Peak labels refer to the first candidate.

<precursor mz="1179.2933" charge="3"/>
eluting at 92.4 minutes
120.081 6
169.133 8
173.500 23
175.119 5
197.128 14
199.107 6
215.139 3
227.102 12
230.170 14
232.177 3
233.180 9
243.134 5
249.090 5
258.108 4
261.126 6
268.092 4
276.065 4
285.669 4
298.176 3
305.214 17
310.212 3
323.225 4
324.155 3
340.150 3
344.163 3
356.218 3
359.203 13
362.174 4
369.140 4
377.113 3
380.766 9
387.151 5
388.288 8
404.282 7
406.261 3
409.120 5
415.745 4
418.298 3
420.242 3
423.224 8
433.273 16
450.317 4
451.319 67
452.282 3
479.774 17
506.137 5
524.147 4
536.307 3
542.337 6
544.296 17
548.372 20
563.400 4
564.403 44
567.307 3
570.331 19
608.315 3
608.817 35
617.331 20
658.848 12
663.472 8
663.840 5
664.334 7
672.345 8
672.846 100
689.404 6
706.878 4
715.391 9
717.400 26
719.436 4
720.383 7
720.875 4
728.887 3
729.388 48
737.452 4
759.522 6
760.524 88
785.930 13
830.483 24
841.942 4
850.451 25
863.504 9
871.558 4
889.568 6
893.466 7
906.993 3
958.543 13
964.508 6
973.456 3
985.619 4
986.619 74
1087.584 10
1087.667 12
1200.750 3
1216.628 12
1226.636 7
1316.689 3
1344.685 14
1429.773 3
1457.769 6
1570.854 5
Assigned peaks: y1 +K[TMTpro] at 451.32, y2 +L at 564.40, y3 +V at 663.47, y4 +P at 760.52, y4++ at 380.77, y5 +E at 889.57, y6 +P at 986.62, y7 +T at 1087.67, y8 +L at 1200.75, b1 +[TMTpro]-Q at 433.27, b2 +H at 570.33, b2++ at 285.67, b3 +F at 717.40, b3++ at 359.20, b4 +I at 830.48, b4++ at 415.75, b5 +Q at 958.54, b5++ at 479.77, b6 +E at 1087.58, b6++ at 544.30, b7 +E at 1216.63, b7++ at 608.82, b8 +Q at 1344.69, b8++ at 672.85, b9 +I at 1457.77, b9++ at 729.39, b10 +L at 1570.85, b10++ at 785.93, b11++ +E at 850.45, b12++ +I at 906.99, b13++ +D at 964.51, y5-H2O at 871.56, b8-H2O++ at 663.84, b8-NH3++ at 664.33, b9-H2O++ at 720.38, b9-NH3++ at 720.88, b11-NH3++ at 841.94, a2 at 542.34, a3 at 689.40, a8 at 1316.69, a9 at 1429.77, int. PV-CO at 169.13, int. PV at 197.13, int. TP at 199.11, int. LT at 215.14, int. PE at 227.10, int. LE at 243.13, int. TM[Oxidation] at 249.09, int. QE at 258.11, int. M[Oxidation]L at 261.13, int. DC[Carbamidomethyl] at 276.07, int. PVL at 310.21, int. PEP at 324.16, int. TM[Oxidation]L-H2O at 344.16, int. ILE at 356.22, int. TM[Oxidation]L at 362.17, int. QEE-H2O at 369.14, int. DC[Carbamidomethyl]T at 377.11, int. QEE at 387.15, int. C[Carbamidomethyl]TM[Oxidation] at 409.12, int. PEPV at 423.22, int. DC[Carbamidomethyl]TM[Oxidation] at 524.15, int. PEPVL at 536.31, imm(F) at 120.08, intact tag at 305.21
Shortlist:
1) [TMTpro]-QHFIQEEQILEIDC[Carbamidomethyl]TM[Oxidation]LTPEPVLK[TMTpro] [firm]
PTMs: a TMTpro tag on the N-terminus, carbamidomethylation on C14, oxidation on M16 and a TMTpro tag on K24; Elemental formula: C145[13C]14H257N33[15N]4O48S2; Precursor error: -0.5 ppm; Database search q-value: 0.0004; Protein match: Glycine--tRNA ligase (Gars1, Q5I0G4); Location: 156-179; Order not shown by the fragments: C14-M16

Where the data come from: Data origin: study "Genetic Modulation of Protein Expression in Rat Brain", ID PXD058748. The specimen is from Rattus norvegicus. Recorded for this sample: material: whole brain. The proteins were cleaved with trypsin. Setup: Orbitrap Fusion, HCD.